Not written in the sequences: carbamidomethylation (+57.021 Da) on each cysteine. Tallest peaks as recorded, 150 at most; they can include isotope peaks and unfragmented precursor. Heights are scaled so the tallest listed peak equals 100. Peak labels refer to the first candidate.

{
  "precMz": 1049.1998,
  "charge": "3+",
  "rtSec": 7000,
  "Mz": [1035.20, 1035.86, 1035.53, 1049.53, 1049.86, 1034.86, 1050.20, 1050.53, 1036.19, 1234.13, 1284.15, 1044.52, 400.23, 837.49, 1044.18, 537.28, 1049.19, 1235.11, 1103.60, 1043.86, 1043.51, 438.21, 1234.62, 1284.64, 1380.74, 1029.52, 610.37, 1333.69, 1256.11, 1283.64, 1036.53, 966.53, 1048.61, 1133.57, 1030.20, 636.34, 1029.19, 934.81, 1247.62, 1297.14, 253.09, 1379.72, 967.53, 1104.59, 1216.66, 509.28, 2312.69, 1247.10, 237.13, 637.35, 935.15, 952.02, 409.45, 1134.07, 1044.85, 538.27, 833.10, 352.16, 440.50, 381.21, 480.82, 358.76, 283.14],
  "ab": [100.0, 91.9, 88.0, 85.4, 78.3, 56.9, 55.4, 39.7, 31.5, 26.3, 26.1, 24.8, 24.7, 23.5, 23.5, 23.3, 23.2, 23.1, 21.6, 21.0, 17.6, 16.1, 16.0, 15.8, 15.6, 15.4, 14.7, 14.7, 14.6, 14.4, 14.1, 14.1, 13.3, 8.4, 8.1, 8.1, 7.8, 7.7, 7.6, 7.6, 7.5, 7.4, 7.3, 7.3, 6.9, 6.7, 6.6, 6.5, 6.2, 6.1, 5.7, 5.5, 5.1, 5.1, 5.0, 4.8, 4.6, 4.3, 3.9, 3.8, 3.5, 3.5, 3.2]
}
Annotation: 400.23 = y3, 610.37 = y5, 837.49 = y7, 966.53 = y8, 1103.60 = y9, 1379.72 = y11, 438.21 = b4, 537.28 = b5, 636.34 = b6, 1247.10 = y21-NH3^2+, 283.14 = b3-H2O, 509.28 = a5, 1043.51 = p-NH3^3+, 1049.19 = p^3+, 352.16 = DHV internal, 637.35 = b6 isotope
Candidate: GKDHVVSDFSEHGSLK(+43.01)YLHENLPIPQR
How sure: 0.65
Other possibilities: (+43.01)-GKDHVVSDFSEHGSLKYLHENLPIPQR (confidence 0.25)
These differ only in where the modification sits.
Species: Homo sapiens

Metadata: The specimen is from Homo sapiens. The sample: strain: LoVo. Digestion enzyme: trypsin. Frag. method: HCD.